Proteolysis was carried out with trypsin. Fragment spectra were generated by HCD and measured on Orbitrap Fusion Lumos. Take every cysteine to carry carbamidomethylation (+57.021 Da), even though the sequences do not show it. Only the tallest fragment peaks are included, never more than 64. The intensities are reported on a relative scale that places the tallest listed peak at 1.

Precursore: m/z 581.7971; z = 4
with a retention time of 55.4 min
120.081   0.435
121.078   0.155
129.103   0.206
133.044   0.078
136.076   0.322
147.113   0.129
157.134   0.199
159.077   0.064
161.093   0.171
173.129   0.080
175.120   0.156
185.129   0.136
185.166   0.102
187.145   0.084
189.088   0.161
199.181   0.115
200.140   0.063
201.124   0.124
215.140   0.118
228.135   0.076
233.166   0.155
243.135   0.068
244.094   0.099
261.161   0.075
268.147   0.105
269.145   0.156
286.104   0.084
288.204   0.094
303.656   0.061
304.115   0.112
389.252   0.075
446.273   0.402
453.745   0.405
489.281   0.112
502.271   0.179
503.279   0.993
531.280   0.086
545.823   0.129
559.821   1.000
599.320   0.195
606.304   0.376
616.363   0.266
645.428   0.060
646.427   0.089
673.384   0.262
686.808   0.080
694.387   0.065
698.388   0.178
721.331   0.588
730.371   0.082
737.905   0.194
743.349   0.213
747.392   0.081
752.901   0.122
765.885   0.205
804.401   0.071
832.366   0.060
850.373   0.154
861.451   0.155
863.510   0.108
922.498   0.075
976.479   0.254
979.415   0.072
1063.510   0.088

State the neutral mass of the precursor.
2323.159 Da. Working: subtract the proton mass 1.00728 from the m/z, then multiply by 4.

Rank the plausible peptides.
RLVDVAHDVIINEEDCGTLR [0.99]

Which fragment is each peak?
133.044 [Imm-C(cam)], 159.077 [int(GT)], 175.120 [y1], 187.145 [int(TL-CO)], 200.140 [int(IN-CO)], 215.140 [int(TL)], 228.135 [int(IN)], 244.094 [int(NE)], 288.204 [y2], 303.656 [y5++], 389.252 [y3], 446.273 [y4], 453.745 [b8++], 503.279 [b9++], 559.821 [b10++], 606.304 [y5], 616.363 [b11++], 673.384 [b12++], 721.331 [y6], 737.905 [b13++], 832.366 [y7-H2O], 850.373 [y7], 979.415 [y8]

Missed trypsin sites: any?
1 found, after R1.

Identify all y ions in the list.
y1, y2, y3, y4, y5, y6, y7 and y8.

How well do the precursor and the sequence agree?
The calculated value is m/z 581.7970, and the resulting error is +0.1 ppm.

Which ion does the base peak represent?
Peak at m/z 559.821, assigned b10++: the first 10 residues (RLVDVAHDVI), charge 2+.